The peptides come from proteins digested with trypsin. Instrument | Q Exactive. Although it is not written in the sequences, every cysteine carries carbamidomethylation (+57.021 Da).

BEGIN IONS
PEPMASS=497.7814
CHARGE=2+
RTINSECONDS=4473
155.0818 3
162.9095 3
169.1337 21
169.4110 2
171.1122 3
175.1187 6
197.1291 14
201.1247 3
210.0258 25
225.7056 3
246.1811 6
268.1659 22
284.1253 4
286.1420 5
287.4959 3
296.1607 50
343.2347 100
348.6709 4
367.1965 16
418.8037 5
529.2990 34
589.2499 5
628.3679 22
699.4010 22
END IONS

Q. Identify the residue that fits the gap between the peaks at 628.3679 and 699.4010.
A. The two peaks differ by 71.0331; this matches alanine (A), residue mass 71.0371.

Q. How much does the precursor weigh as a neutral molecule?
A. The calculation (m/z − 1.00728) × 2 returns 993.548 Da.

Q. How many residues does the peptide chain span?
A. 10 residues long.

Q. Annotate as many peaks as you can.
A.
mz,ion
343.2347,y3
296.1607,b3
529.2990,y5
268.1659,a3
628.3679,y6
699.4010,y7
169.1337,int PV-CO
367.1965,b4
197.1291,int PV
246.1811,y2
286.1420,int VAD
284.1253,int ADP
155.0818,a2
171.1122,int AV

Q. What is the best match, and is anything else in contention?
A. (-17.03)-QALAVADPVK (prob. 0.99)

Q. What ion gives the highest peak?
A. mz=343.2347; ion=y3; description=the last 3 residues (PVK), charge 1+

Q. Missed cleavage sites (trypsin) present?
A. Missed sites: 0.

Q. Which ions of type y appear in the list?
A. y2, y3, y5, y6 and y7.

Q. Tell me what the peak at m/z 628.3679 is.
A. The ion y6 gives the peak at m/z 628.3679; it corresponds to the last 6 residues (VADPVK), charge 1+.